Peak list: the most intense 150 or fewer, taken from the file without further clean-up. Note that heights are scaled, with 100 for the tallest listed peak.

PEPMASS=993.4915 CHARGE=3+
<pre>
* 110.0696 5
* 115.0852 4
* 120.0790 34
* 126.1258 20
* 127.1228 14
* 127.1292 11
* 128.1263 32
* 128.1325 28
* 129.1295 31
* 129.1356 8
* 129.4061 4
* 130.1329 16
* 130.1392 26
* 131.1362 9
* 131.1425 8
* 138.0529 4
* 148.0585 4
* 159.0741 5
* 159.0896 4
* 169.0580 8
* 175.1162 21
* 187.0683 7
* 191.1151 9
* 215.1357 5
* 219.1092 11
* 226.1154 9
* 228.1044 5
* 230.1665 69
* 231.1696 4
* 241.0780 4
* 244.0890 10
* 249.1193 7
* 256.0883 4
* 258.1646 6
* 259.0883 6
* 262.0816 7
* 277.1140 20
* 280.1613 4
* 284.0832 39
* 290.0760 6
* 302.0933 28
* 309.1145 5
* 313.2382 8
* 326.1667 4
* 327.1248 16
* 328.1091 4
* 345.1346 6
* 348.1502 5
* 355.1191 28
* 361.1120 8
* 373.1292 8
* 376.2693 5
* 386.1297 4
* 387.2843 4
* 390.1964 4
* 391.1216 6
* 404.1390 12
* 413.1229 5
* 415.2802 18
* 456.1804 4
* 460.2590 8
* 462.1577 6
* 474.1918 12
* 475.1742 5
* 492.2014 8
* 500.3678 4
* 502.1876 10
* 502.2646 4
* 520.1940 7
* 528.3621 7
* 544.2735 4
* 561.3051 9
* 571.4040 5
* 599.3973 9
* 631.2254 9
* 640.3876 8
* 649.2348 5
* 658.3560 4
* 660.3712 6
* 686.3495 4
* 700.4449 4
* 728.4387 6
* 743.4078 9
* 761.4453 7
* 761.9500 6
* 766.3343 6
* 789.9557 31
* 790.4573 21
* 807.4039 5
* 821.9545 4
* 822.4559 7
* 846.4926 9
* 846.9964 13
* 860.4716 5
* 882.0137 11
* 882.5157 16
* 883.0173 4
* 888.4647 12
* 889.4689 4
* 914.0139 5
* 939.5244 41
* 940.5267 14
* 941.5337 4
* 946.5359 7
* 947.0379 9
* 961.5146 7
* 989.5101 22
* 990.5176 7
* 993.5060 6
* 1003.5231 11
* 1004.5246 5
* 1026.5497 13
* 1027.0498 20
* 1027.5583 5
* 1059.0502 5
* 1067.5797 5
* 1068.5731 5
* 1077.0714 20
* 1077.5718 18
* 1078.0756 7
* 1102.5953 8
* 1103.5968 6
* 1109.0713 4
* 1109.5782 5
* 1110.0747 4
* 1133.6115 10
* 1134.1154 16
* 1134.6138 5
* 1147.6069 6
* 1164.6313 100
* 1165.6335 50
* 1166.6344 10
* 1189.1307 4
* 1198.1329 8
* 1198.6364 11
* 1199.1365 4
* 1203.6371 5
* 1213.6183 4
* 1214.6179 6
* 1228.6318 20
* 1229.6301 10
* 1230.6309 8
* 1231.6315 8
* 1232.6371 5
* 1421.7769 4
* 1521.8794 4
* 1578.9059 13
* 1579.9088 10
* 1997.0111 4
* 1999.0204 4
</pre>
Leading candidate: EGDAFELTC[+57.0215]EAIGK[+229.1629]PQPVM[+15.9949]VTWVR (confidence 99%)
Modified residues: carbamidomethylation on C9, a TMT 6/10/11-plex tag on K14 and oxidation on M19
Precursor error: -11.9 ppm
Intensity explained: 69%
Backbone bonds with an ion: 15 of 23
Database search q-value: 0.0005
Protein: Cell adhesion molecule 1 (Cadm1, Q8R5M8)
Protein positions: 262-285
Taxon: Mus musculus
Measured neutral mass: 2977.453 Da
Residues the ladder does not order: E1-G2, T8-E10, A11-I12, G13-K14, P15-Q16, P17-V18, W22-V23
Labelled peaks: 1164.6313: y10-CH4SO; 230.1665: intact tag; 1165.6335: y10-CH4SO M+1; 939.5244: y8-CH4SO; 284.0832: b3-H2O; 120.0790: imm F; 128.1263: reporter ion; 129.1295: reporter ion; 789.9557: y12-CH4SO++; 128.1325: reporter ion; 302.0933: b3; 355.1191: b4-H2O; 130.1392: reporter ion; 175.1162: y1; 790.4573: y12-CH4SO++ M+1; 1077.0714: y17-CH4SO++; 126.1258: reporter ion; 1228.6318: y10; 1077.5718: y17-CH4SO++ M+1; 130.1329: reporter ion; 882.5157: y14-CH4SO++ M+1; 127.1228: reporter ion; 940.5267: y8-CH4SO M+1; 1578.9059: y12-CH4SO; 888.4647: y7-H2O; 474.1918: int. C[+57.0215]EAI; 127.1292: reporter ion; 882.0137: y14-CH4SO++; 1003.5231: y8; 1166.6344: y10-CH4SO M+2; 244.0890: int. GDA; 502.1876: b5-H2O; 1579.9088: y12-CH4SO M+1; 1229.6301: y10 M+1; 631.2254: b6-H2O; 743.4078: y6-CH4SO; 131.1362: reporter ion; 599.3973: int. AIGK[+229.1629]; 561.3051: y4; 1231.6315: y10 M+3; 373.1292: b4; 129.1356: reporter ion; 131.1425: reporter ion; 361.1120: int. C[+57.0215]EA; 169.0580: b2-H2O; 460.2590: y3; 1230.6309: y10 M+2; 640.3876: int. GK[+229.1629]PQ; 492.2014: a5; 187.0683: b2; 528.3621: int. IGK[+229.1629]; 1078.0756: y17-CH4SO++ M+2; 822.4559: y12++ M+1; 520.1940: b5; 660.3712: y5; 462.1577: int. TC[+57.0215]EA; 345.1346: a4; 391.1216: int. TC[+57.0215]E; 348.1502: int. AFE; 649.2348: b6; 914.0139: y14++; 1004.5246: y8 M+1; 1067.5797: y9-CH4SO; 1109.5782: y17++ M+1; 807.4039: y6; 159.0741: a2; 231.1696: intact tag M+1; 159.0896: imm W; 390.1964: int. FEL; 821.9545: y12++; 941.5337: y8-CH4SO M+2; 1521.8794: y11-CH4SO; 883.0173: y14-CH4SO++ M+2; 502.2646: y8++; 1110.0747: y17++ M+2; 1109.0713: y17++; 889.4689: y7-H2O M+1; 544.2735: y4-NH3

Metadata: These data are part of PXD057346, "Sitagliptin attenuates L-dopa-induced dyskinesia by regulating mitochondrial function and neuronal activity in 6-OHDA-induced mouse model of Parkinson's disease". The sample comes from Mus musculus. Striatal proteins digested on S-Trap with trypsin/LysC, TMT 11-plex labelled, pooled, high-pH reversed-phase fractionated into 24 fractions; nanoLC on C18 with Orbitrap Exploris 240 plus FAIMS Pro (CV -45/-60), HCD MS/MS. The sample: run type: fraction series; material: striatum; mixed conditions: vehicle + L-dopa and sitagliptin + L-dopa; fraction: fraction 01. The protein sample was treated with trypsin for digestion. Precursors were fragmented using HCD; instrument: Orbitrap Exploris 240.